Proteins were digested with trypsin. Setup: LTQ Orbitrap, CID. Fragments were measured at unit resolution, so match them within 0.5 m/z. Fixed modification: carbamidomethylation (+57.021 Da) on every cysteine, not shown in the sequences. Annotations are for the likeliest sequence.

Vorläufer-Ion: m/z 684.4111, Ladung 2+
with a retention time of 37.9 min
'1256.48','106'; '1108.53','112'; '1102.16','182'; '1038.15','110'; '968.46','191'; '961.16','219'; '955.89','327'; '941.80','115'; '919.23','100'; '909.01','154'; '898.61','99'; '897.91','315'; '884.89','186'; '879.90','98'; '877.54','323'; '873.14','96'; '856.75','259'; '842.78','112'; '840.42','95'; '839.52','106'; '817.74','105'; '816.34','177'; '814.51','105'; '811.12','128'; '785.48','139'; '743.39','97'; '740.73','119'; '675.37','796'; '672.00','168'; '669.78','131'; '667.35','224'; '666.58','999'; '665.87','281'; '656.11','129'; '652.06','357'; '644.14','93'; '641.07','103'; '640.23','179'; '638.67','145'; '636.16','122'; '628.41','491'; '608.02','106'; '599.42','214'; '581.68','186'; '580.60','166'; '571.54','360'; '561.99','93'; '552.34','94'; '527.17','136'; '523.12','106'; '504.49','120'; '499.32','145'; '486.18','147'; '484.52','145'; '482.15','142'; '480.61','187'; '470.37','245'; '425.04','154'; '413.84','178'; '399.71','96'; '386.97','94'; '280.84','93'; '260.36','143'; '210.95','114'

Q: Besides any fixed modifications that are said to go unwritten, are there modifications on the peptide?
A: No, there is none to report.

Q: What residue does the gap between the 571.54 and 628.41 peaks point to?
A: The spacing comes out at 56.87. That corresponds to glycine (G), residue mass 57.02.

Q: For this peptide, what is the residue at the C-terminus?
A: The residue is lysine (K).

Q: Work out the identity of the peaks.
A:
y2+ +LK: 260.36
y4+ +PL: 470.37
y5+ +T: 571.54
y6+ +G: 628.41
y7+ +D: 743.39
y8+ +I: 856.75
y9+ +V: 955.89
b7+: 740.73
b9+ +GT: 898.61
a5+: 484.52
prec-H2O++: 675.37

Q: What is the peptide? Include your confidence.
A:
1) VEIAVIDGTPLLK: 99%

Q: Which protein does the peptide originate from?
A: Peptidyl-prolyl cis-trans isomerase (LNN31_02775, A0ABY6HFU8, Acetobacterium wieringae), residues 37 to 49 (not unique: other genes encoding it, 2).

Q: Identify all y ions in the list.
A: y2, y4, y5, y6, y7, y8 and y9.